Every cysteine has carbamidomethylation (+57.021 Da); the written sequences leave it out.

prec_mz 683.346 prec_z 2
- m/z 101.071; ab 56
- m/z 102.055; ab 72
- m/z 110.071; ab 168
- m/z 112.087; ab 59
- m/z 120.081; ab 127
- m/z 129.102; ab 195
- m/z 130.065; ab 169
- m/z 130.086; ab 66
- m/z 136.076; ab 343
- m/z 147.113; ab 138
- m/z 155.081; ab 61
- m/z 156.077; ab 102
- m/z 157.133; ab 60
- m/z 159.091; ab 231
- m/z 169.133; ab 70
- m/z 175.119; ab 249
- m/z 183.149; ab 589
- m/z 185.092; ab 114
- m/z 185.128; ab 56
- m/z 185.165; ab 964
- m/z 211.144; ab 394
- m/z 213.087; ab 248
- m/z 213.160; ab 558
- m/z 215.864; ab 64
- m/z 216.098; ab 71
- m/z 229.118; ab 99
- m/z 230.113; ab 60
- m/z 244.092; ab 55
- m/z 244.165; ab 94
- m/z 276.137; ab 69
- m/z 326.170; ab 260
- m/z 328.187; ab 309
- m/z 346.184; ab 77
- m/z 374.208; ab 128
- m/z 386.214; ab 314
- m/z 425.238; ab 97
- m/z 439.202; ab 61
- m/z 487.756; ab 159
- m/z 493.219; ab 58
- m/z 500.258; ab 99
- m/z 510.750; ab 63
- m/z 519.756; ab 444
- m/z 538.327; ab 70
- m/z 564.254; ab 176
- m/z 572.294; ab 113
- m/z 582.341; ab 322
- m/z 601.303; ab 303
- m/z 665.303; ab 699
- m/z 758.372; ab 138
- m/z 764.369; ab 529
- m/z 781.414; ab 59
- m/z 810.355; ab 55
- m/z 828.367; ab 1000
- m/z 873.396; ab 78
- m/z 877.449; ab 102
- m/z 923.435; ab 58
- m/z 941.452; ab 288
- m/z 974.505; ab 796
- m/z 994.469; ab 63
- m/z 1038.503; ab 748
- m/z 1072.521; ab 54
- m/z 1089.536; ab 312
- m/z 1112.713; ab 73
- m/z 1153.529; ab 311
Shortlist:
#1 VLDPLYTAM[Oxidation]GNR, probability 99%
Molecular formula: C59H96N16O19S; Intensity explained: 77%; From protein: Thioredoxin-like reductase Rv2466c (Rv2466c, O53193); Protein's organism: Mycobacterium tuberculosis; Measured neutral mass: 1364.677 Da; Order not shown by the fragments: V1-L2, G10-N11
Marked peaks: 112.087 immonium R-NH3; 136.076 immonium Y; 175.119 y1; 183.149 int(PL-CO); 185.092 int(DP-CO); 185.165 a2; 211.144 int(PL); 213.087 int(DP); 213.160 b2; 229.118 int(LD); 326.170 int(LDP); 328.187 b3; 346.184 y3; 374.208 int(PLY); 425.238 b4; 487.756 y9-CH4SO(2+); 493.219 y4; 500.258 y5-CH4SO; 510.750 y9-H2O(2+); 519.756 y9(2+); 538.327 b5; 564.254 y5; 601.303 y6-CH4SO; 665.303 y6; 764.369 y7-CH4SO; 810.355 y7-H2O; 828.367 y7; 877.449 y8-CH4SO; 923.435 y8-H2O; 941.452 y8; 974.505 y9-CH4SO; 1038.503 y9; 1089.536 y10-CH4SO; 1153.529 y10

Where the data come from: The study covers Homo sapiens and Mycobacterium tuberculosis H37Rv. Conditions of this sample: material: exhaled breath condensate; extract: total protein, trypsin digest. The sample was digested using trypsin. Measurements were performed with Q Exactive HF-X as the instrument.